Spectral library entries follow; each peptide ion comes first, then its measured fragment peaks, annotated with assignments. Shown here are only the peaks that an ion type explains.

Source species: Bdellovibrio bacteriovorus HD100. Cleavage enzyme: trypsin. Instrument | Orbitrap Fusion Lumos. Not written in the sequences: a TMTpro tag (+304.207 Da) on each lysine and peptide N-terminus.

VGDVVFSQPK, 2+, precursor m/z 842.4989
305.214 128 "intact tag",
371.194 36 "GDVV internal",
376.288 82 "a1+",
404.283 247 "b1+",
451.322 110 "y1+",
461.303 46 "b2+",
548.372 1000 "y2+",
576.331 476 "b3+",
647.405 47 "a4+",
658.422 51 "y3-H2O+",
659.406 71 "y3-NH3+",
675.398 201 "b4+",
676.431 36 "y3+",
746.474 45 "a5+",
763.461 163 "y4+",
774.467 368 "b5+",
910.532 180 "y5+",
921.536 235 "b6+",
990.554 53 "b7-H2O+",
991.588 29 "y6-H2O+",
1008.570 137 "b7+",
1009.603 77 "y6+",
1108.661 118 "y7+",
1118.613 169 "b8-H2O+",
1136.626 219 "b8+",
1280.717 76 "y9+"
Assignment confidence: 0.99

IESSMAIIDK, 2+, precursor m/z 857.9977
305.214 200 "intact tag",
418.296 244 "b1+",
451.319 1000 "y1+",
547.340 154 "b2+",
566.346 204 "y2+",
679.428 298 "y3+",
792.516 147 "y4+",
852.443 203 "b5+",
923.480 401 "b6+",
1036.562 236 "b7+"
Assignment confidence: 0.99

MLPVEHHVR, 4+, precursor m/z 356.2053
110.071 169 "Imm-H",
175.119 105 "y1+",
274.187 125 "y2+",
274.656 168 "y4++",
291.828 82 "y7+++",
305.213 260 "intact tag",
330.171 103 "y5-H2O++",
339.177 95 "y5++",
388.711 85 "y6++",
408.260 288 "a1+",
411.244 204 "y3+",
436.255 1000 "b1+",
503.235 41 "VEHH internal",
531.276 47 "y4-NH3+",
548.304 316 "y4+",
677.347 453 "y5+",
776.415 263 "y6+"
Assignment confidence: 0.99